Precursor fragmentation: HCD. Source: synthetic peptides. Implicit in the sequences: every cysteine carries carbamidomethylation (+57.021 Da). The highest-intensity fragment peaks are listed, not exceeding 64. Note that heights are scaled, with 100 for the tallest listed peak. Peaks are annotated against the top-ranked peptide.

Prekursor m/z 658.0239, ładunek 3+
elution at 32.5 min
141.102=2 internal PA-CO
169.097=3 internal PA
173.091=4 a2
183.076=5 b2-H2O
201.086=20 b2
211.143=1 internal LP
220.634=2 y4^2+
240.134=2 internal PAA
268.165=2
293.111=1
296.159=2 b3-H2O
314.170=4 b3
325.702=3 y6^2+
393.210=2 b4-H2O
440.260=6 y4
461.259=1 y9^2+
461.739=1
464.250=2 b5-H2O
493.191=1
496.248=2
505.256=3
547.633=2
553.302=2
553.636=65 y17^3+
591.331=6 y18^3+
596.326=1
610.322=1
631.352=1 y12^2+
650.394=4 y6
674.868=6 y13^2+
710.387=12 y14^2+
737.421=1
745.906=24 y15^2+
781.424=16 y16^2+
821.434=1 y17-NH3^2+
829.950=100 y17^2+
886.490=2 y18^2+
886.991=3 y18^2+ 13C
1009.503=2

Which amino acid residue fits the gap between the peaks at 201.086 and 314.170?
The match is leucine or isoleucine (L/I): gap 113.084, residue mass 113.084.

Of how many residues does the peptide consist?
Peptide length = 20 residues.

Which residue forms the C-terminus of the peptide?
Arginine, i.e. R.

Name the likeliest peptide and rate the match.
1) EALPAAASRPSPSSPLPPAR	0.99